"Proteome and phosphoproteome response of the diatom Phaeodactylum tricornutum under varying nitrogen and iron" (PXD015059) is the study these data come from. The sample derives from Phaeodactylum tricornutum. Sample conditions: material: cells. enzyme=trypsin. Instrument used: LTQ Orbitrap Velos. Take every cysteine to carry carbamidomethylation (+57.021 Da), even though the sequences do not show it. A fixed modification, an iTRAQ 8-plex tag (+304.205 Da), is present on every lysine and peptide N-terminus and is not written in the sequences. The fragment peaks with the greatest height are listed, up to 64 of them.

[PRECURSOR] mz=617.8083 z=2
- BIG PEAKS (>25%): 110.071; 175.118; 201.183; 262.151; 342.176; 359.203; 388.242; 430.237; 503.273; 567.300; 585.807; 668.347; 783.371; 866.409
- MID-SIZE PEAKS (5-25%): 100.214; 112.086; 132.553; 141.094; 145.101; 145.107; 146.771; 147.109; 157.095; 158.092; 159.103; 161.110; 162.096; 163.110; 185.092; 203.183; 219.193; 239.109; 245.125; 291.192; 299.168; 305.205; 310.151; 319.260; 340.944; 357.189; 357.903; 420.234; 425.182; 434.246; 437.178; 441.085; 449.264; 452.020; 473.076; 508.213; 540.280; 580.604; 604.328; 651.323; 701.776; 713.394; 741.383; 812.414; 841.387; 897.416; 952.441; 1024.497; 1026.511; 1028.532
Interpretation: M(+15.99)DTHAPSR
Certainty: 99%
Modifications: oxidation on M1
Monoisotopic mass: 1233.6079 Da
Precursor error: -4.7 ppm
Matched intensity: 50%
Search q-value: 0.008
Protein match: Proteasome subunit beta (PTTT1_LOCUS12138, A0A8J9SHT9)
Residues: 75-82
Fragment assignments:
- imm H, 110.071
- imm R-NH3, 112.086
- y1-NH3, 158.092
- y1, 175.118
- y2-NH3, 245.125
- y2, 262.151
- internal THA, 310.151
- y3-NH3, 342.176
- y3, 359.203
- y4, 430.237
- b2-CH4SO, 503.273
- y5, 567.300
- precursor-CH4SO++, 585.807
- y6-NH3, 651.323
- y6, 668.347
- b4-CH4SO, 741.383
- y7, 783.371
- b5-CH4SO, 812.414